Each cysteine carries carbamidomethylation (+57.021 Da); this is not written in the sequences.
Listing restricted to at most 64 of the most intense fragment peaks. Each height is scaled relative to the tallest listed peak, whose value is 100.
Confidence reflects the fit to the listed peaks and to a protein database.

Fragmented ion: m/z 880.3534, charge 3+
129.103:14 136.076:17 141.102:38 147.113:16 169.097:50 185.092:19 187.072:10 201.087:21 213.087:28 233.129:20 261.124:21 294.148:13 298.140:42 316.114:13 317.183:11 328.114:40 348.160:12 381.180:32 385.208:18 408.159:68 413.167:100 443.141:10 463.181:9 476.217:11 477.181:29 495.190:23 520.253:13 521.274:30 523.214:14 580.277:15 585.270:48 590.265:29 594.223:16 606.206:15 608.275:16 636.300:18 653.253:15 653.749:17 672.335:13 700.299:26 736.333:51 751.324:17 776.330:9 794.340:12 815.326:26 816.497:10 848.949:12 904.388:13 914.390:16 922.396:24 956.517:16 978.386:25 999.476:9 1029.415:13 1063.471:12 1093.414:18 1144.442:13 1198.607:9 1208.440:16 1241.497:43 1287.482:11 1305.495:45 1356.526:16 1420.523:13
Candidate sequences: {"GEPYM[Oxidation]SIQPAEDPDDYDDGFSM[Oxidation]K": "99%"}
Modifications: oxidation on M5 and oxidation on M22 | Monoisotopic mass: 2638.0363 Da | Precursor mass error: +0.8 ppm | Intensity explained: 71% | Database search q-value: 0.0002
Fragment ions:
129.103: y1-H2O
136.076: immonium Y
147.113: y1
187.072: b2
294.148: y2
298.140: int PAE
316.114: int AED
317.183: y3-CH4SO
328.114: int DPD
348.160: int M[Oxidation]SI
381.180: y3
408.159: int PYM[Oxidation]
413.167: int PAED
443.141: int DPDD
476.217: int M[Oxidation]SIQ
495.190: int PYM[Oxidation]S
521.274: y5-CH4SO
585.270: y5
594.223: b5
606.206: int PDDYD
608.275: int PYM[Oxidation]SI
636.300: y6-CH4SO
653.253: y11 2+
653.749: y11 2+ isotope
700.299: y6
736.333: int PYM[Oxidation]SIQ
751.324: y7-CH4SO
776.330: b7-H2O
794.340: b7
815.326: y7
904.388: b8-H2O
914.390: y8-CH4SO
922.396: b8
978.386: y8
1029.415: y9-CH4SO
1093.414: y9
1144.442: y10-CH4SO
1208.440: y10
1241.497: y11-CH4SO
1287.482: y11-H2O
1305.495: y11
1356.526: y12-CH4SO
1420.523: y12

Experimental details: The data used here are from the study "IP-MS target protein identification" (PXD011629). Conditions of this sample: material: SDS-PAGE gel band of immunoprecipitate; treatment: immunoprecipitation with monoclonal antibody; extract: antibody pull-down, in-gel digest. Proteins were digested with trypsin. The fragmentation method was HCD.